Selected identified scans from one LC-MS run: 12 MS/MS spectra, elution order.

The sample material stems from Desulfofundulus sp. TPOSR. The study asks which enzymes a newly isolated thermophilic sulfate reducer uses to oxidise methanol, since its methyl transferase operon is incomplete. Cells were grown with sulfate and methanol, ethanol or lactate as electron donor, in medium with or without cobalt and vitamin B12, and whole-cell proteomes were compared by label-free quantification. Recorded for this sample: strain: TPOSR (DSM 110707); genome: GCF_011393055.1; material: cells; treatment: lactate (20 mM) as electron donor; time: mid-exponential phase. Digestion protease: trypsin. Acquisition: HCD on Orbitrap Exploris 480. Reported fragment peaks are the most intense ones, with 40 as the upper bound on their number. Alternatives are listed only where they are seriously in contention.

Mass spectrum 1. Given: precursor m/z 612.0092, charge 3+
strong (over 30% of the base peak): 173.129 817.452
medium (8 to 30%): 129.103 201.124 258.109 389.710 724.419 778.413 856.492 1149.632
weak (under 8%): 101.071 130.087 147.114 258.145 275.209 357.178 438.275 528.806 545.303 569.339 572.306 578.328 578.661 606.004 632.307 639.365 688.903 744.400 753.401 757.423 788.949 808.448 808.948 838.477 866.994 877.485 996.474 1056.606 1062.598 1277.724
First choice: TVGEAVKSGKVPNEYKK (0.99)
Chemical formula: C81H136N22O26; Theoretical neutral mass: 1832.9996 Da; Bond coverage: 13 of 16
Fragment ions: 129.10 -> y1-18; 130.09 -> y1-17; 147.11 -> y1; 173.13 -> a2; 201.12 -> b2; 258.11 -> internal GEA; 258.15 -> b3; 275.21 -> y2; 357.18 -> internal VGEA; 389.71 -> y6^2; 438.28 -> y3; 528.81 -> b11^2; 545.30 -> y15^3; 578.33 -> y16^3; 578.66 -> y16^3 isotope; 606.00 -> parent-18^3; 632.31 -> internal PNEYK; 639.37 -> y11^2; 688.90 -> y12^2; 724.42 -> y13^2; 778.41 -> y6; 788.95 -> y14^2; 808.45 -> y15-18^2; 808.95 -> y15-17^2; 817.45 -> y15^2; 866.99 -> y16^2; 877.49 -> y7; 1056.61 -> b11; 1062.60 -> y9; 1149.63 -> y10; 1277.72 -> y11

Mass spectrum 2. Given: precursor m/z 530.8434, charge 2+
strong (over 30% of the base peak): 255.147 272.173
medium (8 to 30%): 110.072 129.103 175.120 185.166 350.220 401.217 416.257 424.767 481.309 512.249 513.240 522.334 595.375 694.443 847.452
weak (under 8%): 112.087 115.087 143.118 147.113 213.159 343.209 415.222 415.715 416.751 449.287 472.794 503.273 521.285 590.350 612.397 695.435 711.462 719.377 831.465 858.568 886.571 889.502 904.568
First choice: VLHVIRPAR (0.99)
Chemical formula: C48H85N17O10; Theoretical neutral mass: 1059.6665 Da; Bond coverage: 6 of 8
Fragment ions: 110.07 -> imm H; 112.09 -> imm R-17; 175.12 -> y1; 185.17 -> a2; 213.16 -> b2; 343.21 -> y3; 350.22 -> b3; 416.26 -> y7-17^2; 424.77 -> y7^2; 449.29 -> b4; 472.79 -> y8-17^2; 481.31 -> y8^2; 522.33 -> parent-17^2; 595.38 -> y5-17; 612.40 -> y5; 694.44 -> y6-17; 711.46 -> y6; 858.57 -> a8; 886.57 -> b8

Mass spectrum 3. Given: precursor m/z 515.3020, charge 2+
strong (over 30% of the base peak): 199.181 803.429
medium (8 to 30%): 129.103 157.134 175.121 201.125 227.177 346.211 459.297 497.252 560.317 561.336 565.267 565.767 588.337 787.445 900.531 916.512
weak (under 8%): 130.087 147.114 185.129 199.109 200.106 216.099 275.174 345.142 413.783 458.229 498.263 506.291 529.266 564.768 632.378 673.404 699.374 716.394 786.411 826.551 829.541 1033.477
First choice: IISQELAQK (0.99)
Chemical formula: C45H80N12O15; Theoretical neutral mass: 1028.5866 Da; Bond coverage: 8 of 8
Fragment ions: 129.10 -> y1-18; 130.09 -> y1-17; 147.11 -> y1; 157.13 -> internal LA-28; 185.13 -> internal LA; 199.18 -> a2; 200.11 -> internal AQ; 201.13 -> internal IS; 216.10 -> internal SQ; 227.18 -> b2; 275.17 -> y2; 345.14 -> internal SQE; 346.21 -> y3; 458.23 -> internal ISQE; 459.30 -> y4; 506.29 -> parent-18^2; 588.34 -> y5; 699.37 -> y6-17; 716.39 -> y6; 786.41 -> y7-17; 803.43 -> y7; 916.51 -> y8

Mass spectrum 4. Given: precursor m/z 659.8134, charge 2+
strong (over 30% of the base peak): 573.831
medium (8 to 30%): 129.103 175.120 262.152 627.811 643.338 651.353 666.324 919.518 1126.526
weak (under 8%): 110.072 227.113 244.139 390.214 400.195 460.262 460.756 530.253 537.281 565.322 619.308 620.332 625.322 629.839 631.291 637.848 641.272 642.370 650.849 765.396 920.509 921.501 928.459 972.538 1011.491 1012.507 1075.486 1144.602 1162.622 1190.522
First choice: KDM[Oxidation]YVEFGGTR (0.99)
Chemical formula: C57H87N15O19S; Theoretical neutral mass: 1317.6023 Da; Bond coverage: 8 of 10
Fragment ions: 175.12 -> y1; 390.21 -> y4; 537.28 -> y5; 627.81 -> parent-64^2; 666.32 -> y6; 765.40 -> y7; 928.46 -> y8; 1011.49 -> y9-64; 1075.49 -> y9; 1126.53 -> y10-64; 1190.52 -> y10

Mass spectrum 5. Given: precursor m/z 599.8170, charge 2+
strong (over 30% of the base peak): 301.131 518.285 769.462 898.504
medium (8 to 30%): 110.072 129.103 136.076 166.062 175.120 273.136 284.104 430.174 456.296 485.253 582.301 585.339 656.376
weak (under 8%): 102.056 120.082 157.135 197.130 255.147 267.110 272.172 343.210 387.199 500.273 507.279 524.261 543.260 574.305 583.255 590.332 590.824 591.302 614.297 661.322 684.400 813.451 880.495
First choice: YHELAELAPR (0.99)
Chemical formula: C54H83N15O16; Theoretical neutral mass: 1197.6142 Da; Bond coverage: 9 of 9
Fragment ions: 102.06 -> imm E; 110.07 -> imm H; 136.08 -> imm Y; 175.12 -> y1; 255.15 -> y2-17; 267.11 -> internal HE; 272.17 -> y2; 273.14 -> a2; 301.13 -> b2; 343.21 -> y3; 430.17 -> b3; 456.30 -> y4; 518.29 -> y9^2; 543.26 -> b4; 585.34 -> y5; 591.30 -> parent-17^2; 614.30 -> b5; 656.38 -> y6; 769.46 -> y7; 880.50 -> y8-18; 898.50 -> y8

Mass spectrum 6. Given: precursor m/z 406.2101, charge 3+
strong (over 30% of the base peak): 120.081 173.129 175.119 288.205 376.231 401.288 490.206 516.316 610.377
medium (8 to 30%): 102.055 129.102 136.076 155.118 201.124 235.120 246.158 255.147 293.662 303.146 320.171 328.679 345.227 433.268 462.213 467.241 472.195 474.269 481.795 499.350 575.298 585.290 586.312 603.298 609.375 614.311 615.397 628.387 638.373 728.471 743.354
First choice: YRFFEEVAR (0.99)
Chemical formula: C57H81N15O15; Theoretical neutral mass: 1215.6037 Da; Bond coverage: 7 of 8
Fragment ions: 102.06 -> imm E; 120.08 -> imm F; 136.08 -> imm Y; 175.12 -> y1; 246.16 -> y2; 303.15 -> b2-17; 320.17 -> b2; 345.23 -> y3; 467.24 -> b3; 474.27 -> y4; 586.31 -> a4; 614.31 -> b4; 743.35 -> b5

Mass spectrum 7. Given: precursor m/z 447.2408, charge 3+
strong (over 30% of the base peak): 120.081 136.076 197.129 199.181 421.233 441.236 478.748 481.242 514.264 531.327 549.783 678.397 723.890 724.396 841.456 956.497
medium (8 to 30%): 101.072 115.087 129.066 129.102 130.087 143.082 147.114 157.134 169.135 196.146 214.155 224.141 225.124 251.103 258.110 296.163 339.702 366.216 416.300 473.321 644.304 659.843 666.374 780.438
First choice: QIAADYFDRLK (0.99)
Chemical formula: C61H94N16O18; Theoretical neutral mass: 1338.6932 Da; Bond coverage: 8 of 10
Fragment ions: 101.07 -> a1; 115.09 -> internal AA-28; 120.08 -> imm F; 129.10 -> y1-18; 130.09 -> y1-17; 136.08 -> imm Y; 143.08 -> internal AA; 147.11 -> y1; 214.16 -> a2; 224.14 -> b2-18; 225.12 -> b2-17; 258.11 -> internal AAD; 296.16 -> b3-17; 339.70 -> y5^2; 366.22 -> b4-18; 416.30 -> y3; 421.23 -> y6^2; 441.24 -> parent-18^3; 478.75 -> y7^2; 481.24 -> b5-18; 514.26 -> y8^2; 531.33 -> y4; 549.78 -> y9^2; 644.30 -> b6-18; 678.40 -> y5; 841.46 -> y6; 956.50 -> y7

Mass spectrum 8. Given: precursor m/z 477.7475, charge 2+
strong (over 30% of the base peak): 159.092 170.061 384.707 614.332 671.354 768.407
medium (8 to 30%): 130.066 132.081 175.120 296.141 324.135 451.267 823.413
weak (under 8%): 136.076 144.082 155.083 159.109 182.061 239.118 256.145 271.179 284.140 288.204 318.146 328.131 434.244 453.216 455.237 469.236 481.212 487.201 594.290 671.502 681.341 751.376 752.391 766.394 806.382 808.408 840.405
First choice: WPGYYIR (0.99)
Chemical formula: C48H63N11O10; Theoretical neutral mass: 953.4759 Da; Bond coverage: 6 of 6
Fragment ions: 136.08 -> imm Y; 155.08 -> internal PG; 159.09 -> imm W; 175.12 -> y1; 256.15 -> a2; 271.18 -> y2-17; 284.14 -> b2; 288.20 -> y2; 318.15 -> internal PGY; 384.71 -> y6^2; 434.24 -> y3-17; 451.27 -> y3; 469.24 -> parent-17^2; 481.21 -> internal PGYY; 594.29 -> internal PGYYI; 614.33 -> y4; 671.35 -> y5; 751.38 -> y6-17; 768.41 -> y6

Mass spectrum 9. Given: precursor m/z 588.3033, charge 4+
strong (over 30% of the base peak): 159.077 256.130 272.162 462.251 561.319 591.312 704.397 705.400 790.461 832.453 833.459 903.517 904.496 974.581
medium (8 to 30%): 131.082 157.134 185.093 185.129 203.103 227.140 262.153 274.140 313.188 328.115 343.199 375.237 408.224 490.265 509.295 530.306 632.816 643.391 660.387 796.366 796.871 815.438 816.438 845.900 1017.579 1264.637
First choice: AKEYMDKGELVPDDVVVGMVR (0.90)
Chemical formula: C102H168N26O33S2; Theoretical neutral mass: 2349.1709 Da; Bond coverage: 5 of 20
Fragment ions: 462.25 -> y4; 561.32 -> y5; 632.82 -> b11^2; 660.39 -> y6; 796.37 -> b14^2; 796.87 -> b14^2 isotope; 845.90 -> b15^2; 1264.64 -> b11
Probably mixed in: TTAIFINQLR (2+), giving 203.10 -> b2; 274.14 -> b3; 530.31 -> y4; 643.39 -> y5; 790.46 -> y6; 974.58 -> y8

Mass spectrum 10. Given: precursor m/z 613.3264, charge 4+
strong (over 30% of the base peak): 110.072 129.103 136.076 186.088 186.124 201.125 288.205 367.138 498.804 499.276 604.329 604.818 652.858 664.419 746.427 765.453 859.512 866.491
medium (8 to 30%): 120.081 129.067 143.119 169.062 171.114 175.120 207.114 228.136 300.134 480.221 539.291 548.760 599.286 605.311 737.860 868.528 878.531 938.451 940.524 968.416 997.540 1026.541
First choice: GQNVVGYKHYPDDVLTEFIKK (0.90)
Chemical formula: C113H172N28O33; Theoretical neutral mass: 2449.2642 Da; Bond coverage: 7 of 20
Fragment ions: 110.07 -> imm H; 120.08 -> imm F; 129.10 -> y1-18; 136.08 -> imm Y; 169.06 -> b2-17; 186.09 -> b2; 300.13 -> b3; 604.33 -> y10^2; 652.86 -> y11^2; 765.45 -> y6; 878.53 -> y7; 1026.54 -> y17^2

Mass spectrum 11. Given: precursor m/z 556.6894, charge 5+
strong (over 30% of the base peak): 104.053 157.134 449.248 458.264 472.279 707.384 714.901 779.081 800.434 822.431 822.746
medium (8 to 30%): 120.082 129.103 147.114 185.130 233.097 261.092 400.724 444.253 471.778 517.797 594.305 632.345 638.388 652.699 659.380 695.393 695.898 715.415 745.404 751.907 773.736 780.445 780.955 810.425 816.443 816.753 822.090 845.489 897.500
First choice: ALMETNGDMEKAVDFLREKGLAAAAK (0.90)
Chemical formula: C119H199N33O39S2; Theoretical neutral mass: 2778.4044 Da; Bond coverage: 8 of 25
Fragment ions: 104.05 -> imm M; 120.08 -> imm F; 129.10 -> y1-18; 147.11 -> y1; 157.13 -> a2; 185.13 -> b2; 695.39 -> y13^2; 695.90 -> y13^2 isotope; 707.38 -> y20^3; 745.40 -> y21^3; 779.08 -> y22^3; 780.45 -> y15^2; 822.09 -> y23^3; 822.43 -> y23^3 isotope

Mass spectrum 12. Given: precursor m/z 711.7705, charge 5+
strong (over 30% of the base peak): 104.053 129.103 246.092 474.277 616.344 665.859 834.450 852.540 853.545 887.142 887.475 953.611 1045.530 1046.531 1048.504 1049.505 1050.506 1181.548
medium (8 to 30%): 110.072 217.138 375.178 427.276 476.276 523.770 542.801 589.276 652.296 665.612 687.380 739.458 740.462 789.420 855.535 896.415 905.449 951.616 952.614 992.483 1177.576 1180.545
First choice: TGDKYSPFPEEINRHLTAVVTDLHFAPTATAR (0.90)
Chemical formula: C159H244N44O49; Theoretical neutral mass: 3553.7954 Da; Bond coverage: 8 of 31
Fragment ions: 110.07 -> imm H; 375.18 -> b7^2; 542.80 -> y10^2; 616.34 -> y6; 652.30 -> b6; 687.38 -> y7; 834.45 -> y8; 887.14 -> y24^3; 887.48 -> y24^3 isotope; 896.42 -> b8; 1046.53 -> b28^3